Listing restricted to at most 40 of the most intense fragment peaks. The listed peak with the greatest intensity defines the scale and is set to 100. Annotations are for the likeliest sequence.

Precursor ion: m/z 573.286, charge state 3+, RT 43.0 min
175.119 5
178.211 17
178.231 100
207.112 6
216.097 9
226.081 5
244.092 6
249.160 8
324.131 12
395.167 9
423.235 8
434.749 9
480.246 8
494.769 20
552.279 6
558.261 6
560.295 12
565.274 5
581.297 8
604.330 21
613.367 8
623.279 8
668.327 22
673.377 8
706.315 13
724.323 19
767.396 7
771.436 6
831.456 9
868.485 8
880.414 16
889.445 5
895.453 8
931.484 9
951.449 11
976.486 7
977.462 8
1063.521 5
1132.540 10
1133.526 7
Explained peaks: 480.246 is y4; 581.297 is y5 +T; 668.327 is y6 +S; 767.396 is y7 +V; 895.453 is y9 +GA; 324.131 is b2 +(+57.02)-EH; 395.167 is b3 +A; 623.279 is b5 +LD; 724.323 is b6 +T; 880.414 is b8 +VG; 951.449 is b9 +A; 604.330 is y6-CH4SO; 831.456 is y9-CH4SO; 706.315 is b6-H2O
Candidates, best first:
- (+57.02)-EHALDTVGAVSTSM(+15.99)VK (0.65)
- EH(+57.02)ALDTVGAVSTSM(+15.99)VK (0.10)
Precursor neutral mass: 1716.836 Da

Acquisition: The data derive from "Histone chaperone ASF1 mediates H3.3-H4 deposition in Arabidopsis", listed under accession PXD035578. The specimen is from Arabidopsis thaliana. Recorded for this sample: strain: Col-0; method: IP-MS, 140 min gradient, Orbitrap. The digestion used trypsin. Fragmented by HCD.